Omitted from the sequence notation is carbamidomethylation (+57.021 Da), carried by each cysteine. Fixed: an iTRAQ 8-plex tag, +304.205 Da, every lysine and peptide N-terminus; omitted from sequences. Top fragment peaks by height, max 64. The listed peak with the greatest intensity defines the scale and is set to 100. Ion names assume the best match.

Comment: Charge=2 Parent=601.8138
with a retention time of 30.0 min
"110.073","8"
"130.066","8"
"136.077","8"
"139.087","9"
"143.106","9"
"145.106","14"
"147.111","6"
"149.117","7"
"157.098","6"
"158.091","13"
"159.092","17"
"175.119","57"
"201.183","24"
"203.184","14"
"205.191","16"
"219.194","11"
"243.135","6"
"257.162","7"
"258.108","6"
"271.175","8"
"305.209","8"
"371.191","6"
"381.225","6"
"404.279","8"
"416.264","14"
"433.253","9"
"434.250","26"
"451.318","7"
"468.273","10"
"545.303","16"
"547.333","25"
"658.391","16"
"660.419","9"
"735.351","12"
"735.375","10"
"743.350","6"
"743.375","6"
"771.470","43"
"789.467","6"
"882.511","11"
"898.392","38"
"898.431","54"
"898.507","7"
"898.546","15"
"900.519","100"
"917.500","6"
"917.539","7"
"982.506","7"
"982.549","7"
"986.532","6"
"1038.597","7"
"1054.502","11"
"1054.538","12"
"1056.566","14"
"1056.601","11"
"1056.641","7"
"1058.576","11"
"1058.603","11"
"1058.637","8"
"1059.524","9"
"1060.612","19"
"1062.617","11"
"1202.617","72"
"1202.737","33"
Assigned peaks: 175.119 y1, 735.351 y6, 468.273 b1, 743.375 b4, 158.091 y1-NH3, 257.162 y2-NH3, 136.077 imm. Y, 159.092 imm. W
Assignment: YGMSWVR, 0.85
Precursor mass error: -7.5 ppm
Matched intensity: 13%
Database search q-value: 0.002
Precursor neutral mass: 1201.613 Da
Order taken from the database: G2-S4, W5-V6

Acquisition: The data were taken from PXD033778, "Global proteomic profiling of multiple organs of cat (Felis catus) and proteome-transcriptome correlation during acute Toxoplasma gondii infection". Derived from Felis catus. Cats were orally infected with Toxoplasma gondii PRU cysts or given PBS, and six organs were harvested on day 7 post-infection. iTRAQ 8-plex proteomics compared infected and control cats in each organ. Experimental condition: time: 7 days post-infection. Enzyme: trypsin. MS instrument: TripleTOF 5600.